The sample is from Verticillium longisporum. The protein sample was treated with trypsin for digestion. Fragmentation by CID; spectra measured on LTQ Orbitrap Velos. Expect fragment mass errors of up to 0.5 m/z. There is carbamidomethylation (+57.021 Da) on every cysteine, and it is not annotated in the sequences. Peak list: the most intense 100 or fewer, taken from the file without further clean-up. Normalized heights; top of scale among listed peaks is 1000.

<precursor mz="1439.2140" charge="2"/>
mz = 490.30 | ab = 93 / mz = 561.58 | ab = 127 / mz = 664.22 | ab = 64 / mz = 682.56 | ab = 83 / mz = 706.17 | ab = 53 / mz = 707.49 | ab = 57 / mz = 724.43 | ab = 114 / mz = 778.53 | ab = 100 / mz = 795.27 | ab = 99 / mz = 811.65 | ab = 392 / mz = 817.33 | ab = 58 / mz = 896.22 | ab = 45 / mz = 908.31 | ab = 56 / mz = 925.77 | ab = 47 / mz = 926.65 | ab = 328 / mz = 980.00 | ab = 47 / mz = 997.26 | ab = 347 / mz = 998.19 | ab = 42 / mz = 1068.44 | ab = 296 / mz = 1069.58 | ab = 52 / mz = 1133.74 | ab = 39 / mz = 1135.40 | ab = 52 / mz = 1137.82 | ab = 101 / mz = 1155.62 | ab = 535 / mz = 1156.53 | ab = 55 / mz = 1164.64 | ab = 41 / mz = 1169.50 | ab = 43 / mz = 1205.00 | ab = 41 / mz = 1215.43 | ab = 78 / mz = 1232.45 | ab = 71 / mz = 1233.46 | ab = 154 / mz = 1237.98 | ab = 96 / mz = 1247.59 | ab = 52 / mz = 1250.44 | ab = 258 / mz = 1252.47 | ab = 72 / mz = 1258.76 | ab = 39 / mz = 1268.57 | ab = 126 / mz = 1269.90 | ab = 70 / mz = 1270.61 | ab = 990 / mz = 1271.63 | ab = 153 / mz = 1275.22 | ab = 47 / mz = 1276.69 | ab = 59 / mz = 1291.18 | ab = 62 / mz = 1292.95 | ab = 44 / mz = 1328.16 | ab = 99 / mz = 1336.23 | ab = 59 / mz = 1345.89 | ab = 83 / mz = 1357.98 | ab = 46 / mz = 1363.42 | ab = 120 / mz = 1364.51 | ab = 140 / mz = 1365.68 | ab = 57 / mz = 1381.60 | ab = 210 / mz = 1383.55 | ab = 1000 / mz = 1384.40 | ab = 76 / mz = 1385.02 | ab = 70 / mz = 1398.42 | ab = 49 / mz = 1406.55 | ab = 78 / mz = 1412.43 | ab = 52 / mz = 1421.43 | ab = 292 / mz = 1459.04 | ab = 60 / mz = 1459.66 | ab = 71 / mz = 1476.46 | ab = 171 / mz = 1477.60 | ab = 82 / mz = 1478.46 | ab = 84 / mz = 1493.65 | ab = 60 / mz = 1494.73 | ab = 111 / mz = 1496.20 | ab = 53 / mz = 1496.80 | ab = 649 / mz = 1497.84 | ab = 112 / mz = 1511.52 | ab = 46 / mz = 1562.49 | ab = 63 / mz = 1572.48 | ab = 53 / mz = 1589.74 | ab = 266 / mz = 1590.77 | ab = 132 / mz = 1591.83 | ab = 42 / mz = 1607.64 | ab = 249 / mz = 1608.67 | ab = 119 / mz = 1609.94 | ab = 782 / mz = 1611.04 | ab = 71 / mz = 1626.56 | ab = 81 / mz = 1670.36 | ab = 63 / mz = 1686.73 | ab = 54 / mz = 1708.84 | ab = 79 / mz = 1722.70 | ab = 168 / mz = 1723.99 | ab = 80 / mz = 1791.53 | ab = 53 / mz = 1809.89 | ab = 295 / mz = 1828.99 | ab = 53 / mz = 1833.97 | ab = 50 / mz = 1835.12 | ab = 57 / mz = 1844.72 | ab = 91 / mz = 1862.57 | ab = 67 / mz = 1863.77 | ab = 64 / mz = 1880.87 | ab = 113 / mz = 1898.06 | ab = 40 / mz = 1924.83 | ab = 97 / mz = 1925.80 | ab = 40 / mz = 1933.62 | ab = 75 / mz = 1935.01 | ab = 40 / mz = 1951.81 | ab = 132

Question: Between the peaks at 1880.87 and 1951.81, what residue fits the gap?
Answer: The distance between the peaks is 70.94, which fits the residue mass of alanine (A), 71.04.

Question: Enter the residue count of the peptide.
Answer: A total of 27 residues.

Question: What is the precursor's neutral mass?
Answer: 2876.413 Da, where the mass equals 2 times (m/z − 1.00728).

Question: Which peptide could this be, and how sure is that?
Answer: YFAANDLGTDTVLLLDSAADSYAITTR
Confidence: near certain, 99%
Lower-ranked matches: none

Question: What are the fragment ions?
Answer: 490.30 y4, 561.58 y5, 664.22 b6-H2O, 707.49 y6-NH3, 724.43 y6, 795.27 b7, 811.65 y7, 926.65 y8, 997.26 y9, 998.19 y9+i, 1068.44 b10 or y10, 1155.62 y11, 1156.53 y11+i, 1169.50 b11, 1250.44 b12-H2O, 1252.47 y12-H2O, 1268.57 b12, 1270.61 y12, 1271.63 y12+i, 1364.51 b13-NH3, 1381.60 b13, 1383.55 y13, 1384.40 y13+i, 1494.73 b14, 1496.80 y14, 1497.84 y14+i, 1589.74 b15-H2O, 1607.64 b15, 1608.67 b15+i, 1609.94 y15, 1611.04 y15+i, 1708.84 y16, 1722.70 b16, 1809.89 y17 or b17, 1880.87 b18, 1924.83 y18, 1925.80 y18+i, 1935.01 b19-NH3, 1951.81 b19

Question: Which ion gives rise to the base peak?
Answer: It is y13 at m/z 1383.55: the last 13 residues (LDSAADSYAITTR), charge 1+.